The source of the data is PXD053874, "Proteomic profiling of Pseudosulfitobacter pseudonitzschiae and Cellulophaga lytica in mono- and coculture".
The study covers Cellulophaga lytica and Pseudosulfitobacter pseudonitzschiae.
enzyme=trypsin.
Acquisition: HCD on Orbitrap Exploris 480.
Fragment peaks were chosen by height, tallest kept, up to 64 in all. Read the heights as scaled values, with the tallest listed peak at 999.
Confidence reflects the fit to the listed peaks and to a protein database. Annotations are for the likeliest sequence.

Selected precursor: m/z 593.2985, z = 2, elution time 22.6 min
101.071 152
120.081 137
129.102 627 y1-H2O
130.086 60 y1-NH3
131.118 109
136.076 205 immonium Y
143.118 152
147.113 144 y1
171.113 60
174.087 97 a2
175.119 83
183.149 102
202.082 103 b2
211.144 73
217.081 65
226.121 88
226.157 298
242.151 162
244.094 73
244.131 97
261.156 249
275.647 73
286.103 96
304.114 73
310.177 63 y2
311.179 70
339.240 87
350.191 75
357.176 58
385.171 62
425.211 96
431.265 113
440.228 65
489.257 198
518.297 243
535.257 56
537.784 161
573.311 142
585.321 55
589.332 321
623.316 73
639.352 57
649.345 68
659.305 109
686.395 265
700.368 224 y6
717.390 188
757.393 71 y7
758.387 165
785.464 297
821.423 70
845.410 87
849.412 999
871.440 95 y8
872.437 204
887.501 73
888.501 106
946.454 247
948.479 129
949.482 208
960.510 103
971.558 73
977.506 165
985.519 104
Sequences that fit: {"NSLNGGYGIYK": "90%"}
PTMs: none
Theoretical neutral mass: 1184.5826 Da
Mass error: -0.1 ppm
Cleavages seen: 6 of 10
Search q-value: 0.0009
Residues the ladder does not order: N1-S2, G6-I9
Likely also present: YKDQITAAGLQASGINK [z=3] - y2 261.16, y4 431.27, y5 518.30, y6 589.33, y7 717.39, y9 887.50, b9 948.48